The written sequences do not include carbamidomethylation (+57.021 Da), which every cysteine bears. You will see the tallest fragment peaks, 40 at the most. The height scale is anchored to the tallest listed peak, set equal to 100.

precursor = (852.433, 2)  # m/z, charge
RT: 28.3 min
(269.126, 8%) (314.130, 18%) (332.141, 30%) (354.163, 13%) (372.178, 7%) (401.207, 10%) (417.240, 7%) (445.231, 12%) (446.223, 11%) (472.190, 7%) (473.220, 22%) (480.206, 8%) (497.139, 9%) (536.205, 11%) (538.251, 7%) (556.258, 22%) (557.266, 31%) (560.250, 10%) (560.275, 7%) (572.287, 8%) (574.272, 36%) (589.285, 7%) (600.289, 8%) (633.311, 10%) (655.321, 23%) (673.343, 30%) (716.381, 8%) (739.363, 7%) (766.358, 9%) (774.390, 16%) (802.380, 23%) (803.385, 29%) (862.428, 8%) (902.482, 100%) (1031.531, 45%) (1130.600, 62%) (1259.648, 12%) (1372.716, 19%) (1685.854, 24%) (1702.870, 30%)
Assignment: TTELEVEPDETILSK (confidence 90%)
Molecular formula: C73H122N16O30
Monoisotopic mass: 1702.8513 Da
Intensity explained: 60%
Backbone bonds with an ion: 5 of 14
Source protein: Ferredoxin (LOC104241476, A0A1U7Y7C4)
Protein positions: 57-71
Fragment annotation: 902.48 y8 | 1130.60 y10 | 1031.53 y9 | 574.27 b5 | 673.34 b6 | 332.14 b3 | 655.32 b6-H2O | 802.38 b7 | 556.26 b5-H2O | 1372.72 y12 | 314.13 b3-H2O | 774.39 a7 | 445.23 b4 | 1259.65 y11 | 372.18 int. ELE

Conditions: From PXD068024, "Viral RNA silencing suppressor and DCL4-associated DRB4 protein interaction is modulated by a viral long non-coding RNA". The sample was sourced from Nicotiana benthamiana. Recorded for this sample: material: leaf; treatment: TurboID-EYFP-p14 (bait); extract: streptavidin enrichment of biotinylated proteins; dose: 200 µM biotin; time: 40 h post-infiltration plus 6 h biotin; method: timsTOF Pro 2, DDA. Proteolytic enzyme: trypsin.